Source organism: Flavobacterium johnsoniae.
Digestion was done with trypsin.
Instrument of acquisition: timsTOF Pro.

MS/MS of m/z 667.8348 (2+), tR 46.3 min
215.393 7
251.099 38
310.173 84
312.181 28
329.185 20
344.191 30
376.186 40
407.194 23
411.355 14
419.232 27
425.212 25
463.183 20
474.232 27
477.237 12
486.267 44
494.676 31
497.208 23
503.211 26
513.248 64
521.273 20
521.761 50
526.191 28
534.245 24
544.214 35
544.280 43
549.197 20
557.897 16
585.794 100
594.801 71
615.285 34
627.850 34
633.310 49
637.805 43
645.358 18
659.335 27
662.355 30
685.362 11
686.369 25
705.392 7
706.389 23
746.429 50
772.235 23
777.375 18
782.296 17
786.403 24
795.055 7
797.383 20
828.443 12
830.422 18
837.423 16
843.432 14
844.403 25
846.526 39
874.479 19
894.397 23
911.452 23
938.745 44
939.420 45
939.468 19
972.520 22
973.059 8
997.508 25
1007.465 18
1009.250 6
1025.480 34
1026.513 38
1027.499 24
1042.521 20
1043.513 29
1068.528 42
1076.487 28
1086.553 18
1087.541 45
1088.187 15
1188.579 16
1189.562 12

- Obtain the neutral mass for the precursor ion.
  Result 1333.655 Da; calc: (m/z − 1.00728) × 2.

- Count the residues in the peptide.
  11 residues.

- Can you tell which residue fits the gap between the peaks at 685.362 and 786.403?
  The gap comes to 101.041. The residue that fits is threonine (T), residue mass 101.048.

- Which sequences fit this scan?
  FTDKGTFLDYK [high, 99%]

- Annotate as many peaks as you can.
  310.17  y2
685.36  y5
786.40  y6
843.43  y7
486.27  y8^2
1086.55  y9
797.38  b7
1025.48  b9
513.25  b9^2
1188.58  b10
407.19  y3-18
1068.53  y9-18
585.79  y10-17^2
474.23  b4-18
1007.47  b9-18
997.51  a9
376.19  FLD internal
419.23  GTFL internal
477.24  TFLD internal

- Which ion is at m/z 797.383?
  The annotation at m/z 797.383 is b7, which stands for the first 7 residues (FTDKGTF), charge 1+.

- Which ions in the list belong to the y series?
  y2, y5, y6, y7, y8 and y9.